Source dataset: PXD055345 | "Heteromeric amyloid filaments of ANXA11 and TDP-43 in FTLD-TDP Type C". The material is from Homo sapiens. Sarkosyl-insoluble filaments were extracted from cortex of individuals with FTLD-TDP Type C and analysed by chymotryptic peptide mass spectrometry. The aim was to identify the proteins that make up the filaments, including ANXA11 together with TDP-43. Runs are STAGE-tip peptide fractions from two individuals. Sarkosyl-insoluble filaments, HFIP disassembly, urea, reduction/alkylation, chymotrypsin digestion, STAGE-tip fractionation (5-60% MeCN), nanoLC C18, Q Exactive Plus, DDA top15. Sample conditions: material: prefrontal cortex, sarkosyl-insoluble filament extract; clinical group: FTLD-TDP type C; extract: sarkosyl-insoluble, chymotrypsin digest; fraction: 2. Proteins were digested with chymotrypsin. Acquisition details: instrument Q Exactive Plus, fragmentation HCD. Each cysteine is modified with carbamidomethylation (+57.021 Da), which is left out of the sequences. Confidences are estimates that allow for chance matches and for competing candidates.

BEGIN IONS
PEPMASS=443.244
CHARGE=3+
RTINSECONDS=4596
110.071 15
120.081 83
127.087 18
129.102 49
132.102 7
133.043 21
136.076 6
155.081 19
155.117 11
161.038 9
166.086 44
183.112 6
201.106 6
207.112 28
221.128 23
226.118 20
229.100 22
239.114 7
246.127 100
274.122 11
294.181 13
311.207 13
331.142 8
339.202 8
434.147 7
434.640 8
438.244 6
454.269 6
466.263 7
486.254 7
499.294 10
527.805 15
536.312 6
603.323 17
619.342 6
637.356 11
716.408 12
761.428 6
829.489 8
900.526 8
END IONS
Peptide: CLGPALIHTAKF
P(correct): 99%
Mods: only the fixed ones; Calculated mass: 1326.7118 Da; Matched intensity: 66%; Bond coverage: 10 of 11; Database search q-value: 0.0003; From protein: Succinate dehydrogenase cytochrome b560 subunit, mitochondrial (SDHC, Q99643); Residues: 107-118; Neutral mass: 1326.710 Da; Order not shown by the fragments: C1-L2
What each peak is: 110.071: imm(H), 120.081: imm(F), 127.087: internal GP-CO, 133.043: a1, 155.081: internal GP, 166.086: y1, 183.112: y3++, 226.118: internal GPA, 239.114: internal HT, 246.127: a2, 274.122: b2, 294.181: y2, 331.142: b3, 339.202: internal LGPA, 438.244: internal HTAK, 466.263: y4, 499.294: y9++, 527.805: y10++, 603.323: y5, 716.408: y6, 829.489: y7, 900.526: y8